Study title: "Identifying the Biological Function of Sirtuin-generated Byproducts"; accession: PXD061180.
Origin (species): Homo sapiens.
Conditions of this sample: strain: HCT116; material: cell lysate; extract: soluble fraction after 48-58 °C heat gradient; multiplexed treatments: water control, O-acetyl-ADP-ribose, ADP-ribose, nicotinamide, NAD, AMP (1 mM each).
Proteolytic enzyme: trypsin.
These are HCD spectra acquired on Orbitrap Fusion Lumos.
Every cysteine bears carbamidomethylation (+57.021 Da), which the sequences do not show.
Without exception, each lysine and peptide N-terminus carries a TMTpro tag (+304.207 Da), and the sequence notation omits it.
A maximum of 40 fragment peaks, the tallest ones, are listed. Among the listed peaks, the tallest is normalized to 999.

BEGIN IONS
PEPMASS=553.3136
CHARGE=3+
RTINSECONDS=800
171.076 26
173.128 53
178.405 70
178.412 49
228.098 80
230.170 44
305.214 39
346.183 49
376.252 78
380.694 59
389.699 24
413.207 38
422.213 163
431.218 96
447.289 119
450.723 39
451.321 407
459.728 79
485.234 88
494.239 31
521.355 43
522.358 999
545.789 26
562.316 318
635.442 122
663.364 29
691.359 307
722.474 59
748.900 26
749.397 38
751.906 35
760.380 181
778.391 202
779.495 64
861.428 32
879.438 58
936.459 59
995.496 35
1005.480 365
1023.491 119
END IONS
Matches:
- AADESTGSIAK (near certain)
Modifications: only the fixed ones
Molecular formula: C58[13C]14H122N14[15N]4O25
Calculated monoisotopic mass: 1656.9180 Da
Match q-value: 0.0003
Source protein: Fructose-bisphosphate aldolase A (ALDOA, P04075)
Residues: 32-42
Species: Homo sapiens
Order not fixed by the main ion series: none
Matched peaks: 451.32 y1 | 522.36 y2 | 635.44 y3 | 722.47 y4 | 779.50 y5 | 376.25 b1 | 447.29 b2 | 562.32 b3 | 691.36 b4 | 778.39 b5 | 879.44 b6 | 936.46 b7 | 1023.49 b8 | 760.38 b5-H2O | 861.43 b6-H2O | 1005.48 b8-H2O | 663.36 a4 | 995.50 a8 | 305.21 intact tag